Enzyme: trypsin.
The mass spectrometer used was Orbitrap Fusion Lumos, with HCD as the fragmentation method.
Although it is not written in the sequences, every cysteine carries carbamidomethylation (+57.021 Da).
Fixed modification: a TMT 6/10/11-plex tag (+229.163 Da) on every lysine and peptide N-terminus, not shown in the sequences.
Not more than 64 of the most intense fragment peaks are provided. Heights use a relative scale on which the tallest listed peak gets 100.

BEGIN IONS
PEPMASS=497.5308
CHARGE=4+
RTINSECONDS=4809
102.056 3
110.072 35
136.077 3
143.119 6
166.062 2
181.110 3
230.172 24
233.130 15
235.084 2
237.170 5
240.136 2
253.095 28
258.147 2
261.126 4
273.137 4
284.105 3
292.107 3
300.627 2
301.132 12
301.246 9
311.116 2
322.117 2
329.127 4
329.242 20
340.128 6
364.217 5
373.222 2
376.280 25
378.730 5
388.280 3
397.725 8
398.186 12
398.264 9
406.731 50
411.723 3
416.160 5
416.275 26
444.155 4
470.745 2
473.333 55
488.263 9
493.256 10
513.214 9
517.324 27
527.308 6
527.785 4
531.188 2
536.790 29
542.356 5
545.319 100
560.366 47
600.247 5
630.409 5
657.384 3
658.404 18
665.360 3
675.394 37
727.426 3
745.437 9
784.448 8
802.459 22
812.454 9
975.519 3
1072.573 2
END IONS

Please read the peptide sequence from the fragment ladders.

At charge 4+, a precursor m/z of 497.5308 gives a neutral mass of 1986.094 Da.

For the y series, read from the C-terminus and start from water plus a proton (19.018):
y1 376.280: +357.262 = K(+229.16)
y2 473.333: +97.053 = P
y3 560.366: +87.033 = S
y4 675.394: +115.028 = D
y5 812.454: +137.060 = H
y6 975.519: +163.065 = Y
y7 1072.573: +97.054 = P
From the last y ion to the intact peptide (MH+): 914.53 = unidentified residues

b ions, from the N-terminus, starting at a proton (1.007):
b1 329.242: +328.235 = V with the terminal +229.16
b2 416.275: +87.033 = S
b3 545.319: +129.044 = E
b4 658.404: +113.085 = L/I
b5 745.437: +87.033 = S
b6 802.459: +57.022 = G

Joining the ladders at b 802.459 and y 1072.573: 113.08 = L/I

The spectrum is assigned to VSELSGIPYHDSPK, calculated mass 1986.083 Da. The ladders do not distinguish L from I.

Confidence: 99%
Matched peaks: imm. E (102.06); imm. H (110.07); imm. Y (136.08); whole tag (230.17); internal-PY-CO (233.13); y2^2 (237.17); internal-LSG-H2O (240.14); internal-HD (253.10); internal-LSG (258.15); internal-PY (261.13); internal-YH-CO (273.14); internal-YH (301.13); a1 (301.25); internal-HDS-H2O (322.12); b1 (329.24); internal-HDS (340.13); y1 (376.28); a2 (388.28); y5-H2O^2 (397.73); internal-PYH (398.19); b2-H2O (398.26); y5^2 (406.73); internal-YHD (416.16); b2 (416.28); y2 (473.33); y6^2 (488.26); internal-PYHD (513.21); a3 (517.32); b3-H2O (527.31); y7-H2O^2 (527.79); y7^2 (536.79); y3-H2O (542.36); b3 (545.32); y3 (560.37); internal-PYHDS (600.25); a4 (630.41); y4-H2O (657.38); b4 (658.40); y10^2 (665.36); y4 (675.39); b5-H2O (727.43); b5 (745.44); b6-H2O (784.45); b6 (802.46); y5 (812.45); y6 (975.52); y7 (1072.57)